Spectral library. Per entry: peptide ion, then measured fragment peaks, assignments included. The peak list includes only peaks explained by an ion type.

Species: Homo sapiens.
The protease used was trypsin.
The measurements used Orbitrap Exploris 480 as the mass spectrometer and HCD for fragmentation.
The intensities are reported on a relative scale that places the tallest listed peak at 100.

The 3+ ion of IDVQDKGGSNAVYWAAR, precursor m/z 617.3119
(136.076, 63) [immonium Y]
(158.093, 9) [y1-NH3]
(159.092, 16) [immonium W]
(175.119, 48) [y1]
(201.123, 22) [a2]
(229.118, 28) [b2]
(317.193, 22) [y3]
(448.220, 9) [int(NAVY)]
(503.271, 44) [y4]
(640.328, 10) [y12++]
(666.334, 100) [y5]
(753.355, 14) [y14-NH3++]
(765.404, 26) [y6]
(836.436, 9) [y7]
(1085.527, 9) [b11]
(1151.556, 27) [y11]
Posterior probability: 99%